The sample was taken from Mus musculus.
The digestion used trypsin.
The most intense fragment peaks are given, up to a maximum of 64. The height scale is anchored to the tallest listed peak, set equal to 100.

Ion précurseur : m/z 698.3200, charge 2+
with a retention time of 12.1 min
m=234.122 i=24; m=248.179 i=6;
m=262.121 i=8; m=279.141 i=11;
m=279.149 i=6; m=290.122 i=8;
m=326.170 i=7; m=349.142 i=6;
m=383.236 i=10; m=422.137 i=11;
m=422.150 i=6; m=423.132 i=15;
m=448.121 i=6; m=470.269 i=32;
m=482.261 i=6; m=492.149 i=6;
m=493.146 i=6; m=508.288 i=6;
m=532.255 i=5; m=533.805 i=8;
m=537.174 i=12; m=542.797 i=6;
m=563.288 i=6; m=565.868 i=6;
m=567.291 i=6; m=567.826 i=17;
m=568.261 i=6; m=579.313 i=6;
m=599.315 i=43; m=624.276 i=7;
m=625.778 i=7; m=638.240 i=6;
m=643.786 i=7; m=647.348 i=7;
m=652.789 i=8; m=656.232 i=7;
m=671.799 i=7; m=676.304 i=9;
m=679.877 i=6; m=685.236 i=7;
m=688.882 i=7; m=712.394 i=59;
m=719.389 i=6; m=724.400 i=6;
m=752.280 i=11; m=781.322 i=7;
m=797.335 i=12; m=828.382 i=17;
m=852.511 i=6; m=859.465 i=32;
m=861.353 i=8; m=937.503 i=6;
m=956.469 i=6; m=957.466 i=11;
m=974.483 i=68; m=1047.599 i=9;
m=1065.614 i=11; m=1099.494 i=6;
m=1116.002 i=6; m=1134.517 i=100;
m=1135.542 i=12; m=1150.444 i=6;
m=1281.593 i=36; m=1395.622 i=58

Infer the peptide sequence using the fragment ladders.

Taking the precursor at m/z 698.3200 with its charge of 2+, we get a neutral mass of 1394.625 Da.

y series, read from the C-terminus, starting from water plus a proton (19.018):
y 383.236: +364.218 = an unassigned stretch
y 470.269: +87.033 = S
y 599.315: +129.046 = E
y 712.394: +113.079 = L/I
y 859.465: +147.071 = F
y 974.483: +115.018 = D
y 1134.517: +160.034 = C(+57.02)
y 1281.593: +147.076 = F
Whole peptide (MH+) minus the last y ion: 114.04 = G with the terminal +57.02

b-ion ladder, read starting at the N-terminus, from a single proton (1.007):
b2 262.121: +261.114 = a gap (could be F + N, in either order)
b3 422.150: +160.029 = C(+57.02)
b4 537.174: +115.024 = D
b6 797.335: +260.161 = a gap (could be F + L/I, in either order)

From these steps alone: [Carbamidomethyl]-GFC[Carbamidomethyl]DFLES{364.218}. Read L as L or I.

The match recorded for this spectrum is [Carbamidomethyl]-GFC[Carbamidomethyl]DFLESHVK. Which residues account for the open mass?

- HVK: calculated 364.222, observed 364.218
Calculated mass 1394.629 Da; observed 1394.625 Da.

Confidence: probable
Matched peaks: 1134.517 is y9 | 974.483 is y8 | 712.394 is y6 | 1395.622 is p | 599.315 is y5 | 1281.593 is y10 | 859.465 is y7 | 470.269 is y4 | 234.122 is a2 | 423.132 is int(FC[Carbamidomethyl]D) | 537.174 is b4 | 797.335 is b6 | 957.466 is y8-NH3 | 383.236 is y3 | 262.121 is b2 | 1150.444 is b9 | 422.150 is b3 | 956.469 is y8-H2O